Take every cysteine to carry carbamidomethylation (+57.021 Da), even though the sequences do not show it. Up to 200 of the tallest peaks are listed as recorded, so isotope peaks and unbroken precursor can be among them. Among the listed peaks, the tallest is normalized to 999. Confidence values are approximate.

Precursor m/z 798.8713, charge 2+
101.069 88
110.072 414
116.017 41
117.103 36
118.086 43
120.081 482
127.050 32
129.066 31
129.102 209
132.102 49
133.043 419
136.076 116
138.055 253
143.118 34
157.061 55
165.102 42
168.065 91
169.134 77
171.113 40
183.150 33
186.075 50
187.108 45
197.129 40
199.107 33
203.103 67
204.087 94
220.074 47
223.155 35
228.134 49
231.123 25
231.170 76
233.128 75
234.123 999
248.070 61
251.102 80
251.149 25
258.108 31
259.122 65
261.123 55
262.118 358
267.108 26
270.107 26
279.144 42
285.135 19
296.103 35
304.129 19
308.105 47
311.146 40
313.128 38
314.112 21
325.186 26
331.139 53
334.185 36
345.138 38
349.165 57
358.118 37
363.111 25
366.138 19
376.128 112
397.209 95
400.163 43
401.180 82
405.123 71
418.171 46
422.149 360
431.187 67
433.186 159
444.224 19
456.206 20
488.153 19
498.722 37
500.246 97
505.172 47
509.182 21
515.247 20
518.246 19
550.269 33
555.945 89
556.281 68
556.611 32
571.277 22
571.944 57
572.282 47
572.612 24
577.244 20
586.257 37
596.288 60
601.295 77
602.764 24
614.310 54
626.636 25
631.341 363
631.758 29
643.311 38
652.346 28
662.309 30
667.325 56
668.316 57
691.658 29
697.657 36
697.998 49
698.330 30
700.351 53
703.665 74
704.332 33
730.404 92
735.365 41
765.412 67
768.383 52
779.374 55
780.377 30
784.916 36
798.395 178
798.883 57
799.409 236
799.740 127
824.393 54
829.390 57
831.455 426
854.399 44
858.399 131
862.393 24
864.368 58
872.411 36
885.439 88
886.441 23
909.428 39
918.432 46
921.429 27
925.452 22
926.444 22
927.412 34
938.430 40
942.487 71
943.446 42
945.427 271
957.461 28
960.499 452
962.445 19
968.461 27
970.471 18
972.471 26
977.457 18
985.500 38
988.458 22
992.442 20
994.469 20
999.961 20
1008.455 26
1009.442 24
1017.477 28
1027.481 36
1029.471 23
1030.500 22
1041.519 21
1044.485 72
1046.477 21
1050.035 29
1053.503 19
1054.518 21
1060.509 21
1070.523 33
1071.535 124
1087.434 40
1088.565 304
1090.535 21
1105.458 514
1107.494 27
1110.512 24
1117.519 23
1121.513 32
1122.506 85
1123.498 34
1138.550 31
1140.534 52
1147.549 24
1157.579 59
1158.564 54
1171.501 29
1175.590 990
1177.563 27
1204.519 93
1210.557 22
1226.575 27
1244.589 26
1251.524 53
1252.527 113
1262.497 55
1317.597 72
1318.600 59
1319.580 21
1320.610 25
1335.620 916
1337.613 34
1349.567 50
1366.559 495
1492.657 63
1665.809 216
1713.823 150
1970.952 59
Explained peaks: 132.102: y1 +L, 231.170: y2 +V, 631.341: y5 +RED, 730.404: y6 +V, 831.455: y7 +T, 960.499: y8 +E, 1088.565: y9 +Q, 1175.590: y10 +S, 1335.620: y11 +C, 668.316: y11 2+, 262.118: b2 +NF, 422.149: b3 +C, 509.182: b4 +S, 1122.506: b9, 1366.559: b11 +ED, 614.310: y5-NH3, 942.487: y8-H2O, 1071.535: y9-NH3, 1157.579: y10-H2O, 1158.564: y10-NH3, 1317.597: y11-H2O, 405.123: b3-NH3, 234.123: a2, 220.074: CS-CO internal, 248.070: CS internal, 258.108: QE internal, 308.105: FC internal, 345.138: SQE internal, 358.118: CSQ-H2O internal, 376.128: CSQ internal, 401.180: RED internal, 500.246: VRED internal, 505.172: CSQE internal, 120.081: imm. F, 133.043: imm. C(cam), 1318.600: y11-H2O M+1
Best match: NFCSQETVREDVL - 0.99
Mods: only the fixed ones
Elemental formula: C66H105N19O25S
Explained intensity: 47%
Cleavages seen: 10 of 12
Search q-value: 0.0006
Protein match: Pancreatic triacylglycerol lipase (Pnlip, Q6P8U6)
Protein positions: 447-459
Precursor neutral mass: 1595.728 Da

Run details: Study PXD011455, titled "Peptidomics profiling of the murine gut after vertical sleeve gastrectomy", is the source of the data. The sample was taken from Mus musculus. No protease was added before measurement. For these measurements the instrument was Q Exactive.